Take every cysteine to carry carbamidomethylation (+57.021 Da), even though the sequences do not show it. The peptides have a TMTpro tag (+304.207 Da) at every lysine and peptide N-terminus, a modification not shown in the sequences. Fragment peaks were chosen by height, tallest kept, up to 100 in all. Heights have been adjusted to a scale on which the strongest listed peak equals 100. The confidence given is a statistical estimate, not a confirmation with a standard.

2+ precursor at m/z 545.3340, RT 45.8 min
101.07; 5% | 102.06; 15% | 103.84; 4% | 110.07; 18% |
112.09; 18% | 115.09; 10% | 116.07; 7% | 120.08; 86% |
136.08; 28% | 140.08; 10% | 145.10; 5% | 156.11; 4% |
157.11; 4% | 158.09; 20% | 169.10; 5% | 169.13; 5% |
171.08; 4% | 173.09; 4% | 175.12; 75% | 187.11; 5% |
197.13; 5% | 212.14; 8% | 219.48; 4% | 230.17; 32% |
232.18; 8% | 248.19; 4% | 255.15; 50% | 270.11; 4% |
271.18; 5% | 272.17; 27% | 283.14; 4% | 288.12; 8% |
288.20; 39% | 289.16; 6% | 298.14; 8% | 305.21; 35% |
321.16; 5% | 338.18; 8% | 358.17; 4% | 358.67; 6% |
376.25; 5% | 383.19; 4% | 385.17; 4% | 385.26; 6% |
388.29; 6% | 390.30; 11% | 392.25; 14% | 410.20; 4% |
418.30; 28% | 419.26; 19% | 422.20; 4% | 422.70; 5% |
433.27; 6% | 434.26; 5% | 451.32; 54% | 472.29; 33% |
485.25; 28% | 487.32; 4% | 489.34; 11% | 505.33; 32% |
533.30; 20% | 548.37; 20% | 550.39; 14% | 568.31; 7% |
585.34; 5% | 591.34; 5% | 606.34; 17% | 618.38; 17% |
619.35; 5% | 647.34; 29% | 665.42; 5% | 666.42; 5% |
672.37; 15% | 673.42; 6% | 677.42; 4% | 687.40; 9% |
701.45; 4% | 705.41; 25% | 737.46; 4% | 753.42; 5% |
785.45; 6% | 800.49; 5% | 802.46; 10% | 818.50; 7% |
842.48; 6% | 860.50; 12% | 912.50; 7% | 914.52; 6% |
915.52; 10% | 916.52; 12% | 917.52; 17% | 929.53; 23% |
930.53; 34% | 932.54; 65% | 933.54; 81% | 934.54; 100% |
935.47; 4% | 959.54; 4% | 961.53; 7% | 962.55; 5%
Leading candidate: IAESLPR (firm)
Modified residues: only the fixed ones
Formula: C42[13C]7H85N11[15N]2O14
Matched intensity: 28%
Neutral mass: 1088.653 Da
Residues the ladder does not order: none
Assigned peaks: 102.06 -> immonium E | 112.09 -> immonium R-NH3 | 157.11 -> y1-H2O | 158.09 -> y1-NH3 | 175.12 -> y1 | 255.15 -> y2-NH3 | 270.11 -> internal AES-H2O | 272.17 -> y2 | 288.12 -> internal AES | 305.21 -> cleaved tag | 385.26 -> y3 | 390.30 -> a1 | 418.30 -> b1 | 472.29 -> y4 | 489.34 -> b2 | 618.38 -> b3 | 672.37 -> y6 | 677.42 -> a4 | 687.40 -> b4-H2O | 705.41 -> b4 | 818.50 -> b5

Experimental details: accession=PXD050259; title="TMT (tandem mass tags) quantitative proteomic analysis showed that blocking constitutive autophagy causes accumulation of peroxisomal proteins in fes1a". Sample origin: Arabidopsis thaliana. The sample: material: seedlings; medium: MS solid medium. Digestion: trypsin. Data were collected with HCD fragmentation on Q Exactive HF.